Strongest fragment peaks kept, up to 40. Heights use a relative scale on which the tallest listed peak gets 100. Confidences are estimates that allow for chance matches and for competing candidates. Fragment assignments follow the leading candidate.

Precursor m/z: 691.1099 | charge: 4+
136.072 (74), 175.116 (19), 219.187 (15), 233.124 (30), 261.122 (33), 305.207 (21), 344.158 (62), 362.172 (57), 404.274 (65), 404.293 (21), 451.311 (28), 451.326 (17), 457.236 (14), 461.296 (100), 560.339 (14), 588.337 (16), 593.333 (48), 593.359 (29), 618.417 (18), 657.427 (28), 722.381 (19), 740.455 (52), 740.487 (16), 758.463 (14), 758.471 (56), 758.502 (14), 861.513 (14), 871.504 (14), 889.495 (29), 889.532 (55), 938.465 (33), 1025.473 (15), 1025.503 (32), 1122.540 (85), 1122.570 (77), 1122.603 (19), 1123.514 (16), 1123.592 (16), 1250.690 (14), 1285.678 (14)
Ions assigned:
m/z 175.116: y1
m/z 261.122: int(PY)
m/z 344.158: int(PYT-H2O)
m/z 362.172: int(PYT)
m/z 404.274: b1
m/z 461.296: b2
m/z 588.337: int(PYTLL)
m/z 593.333: y5
m/z 657.427: b4
m/z 722.381: y6
m/z 740.455: b5-H2O
m/z 758.471: b5
m/z 861.513: a6
m/z 871.504: b6-H2O
m/z 889.495: b6
m/z 938.465: y8
m/z 1025.503: y9
m/z 1122.540: y10
m/z 1250.690: b9
Peptide: [iTRAQ8plex]-VGPVTMPYTLLYPSSEEGLTFR
Conf.: near certain, 99%
Formula: C120[13C]7H197N28[15N]O37S | Calculated mass: 2760.4351 Da | Mass error: -8.9 ppm | Share of listed intensity explained: 59% | Backbone bonds with an ion: 12 of 21 | Species: Arachis hypogaea | Neutral mass: 2760.410 Da

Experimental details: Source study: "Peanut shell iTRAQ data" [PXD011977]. Organism: Arachis hypogaea. The sample: run type: fraction series; material: shell; extract: high-pH reversed-phase peptide fraction; itraq channels: mixed treatment conditions. The digestion used trypsin. MS used: TripleTOF 5600.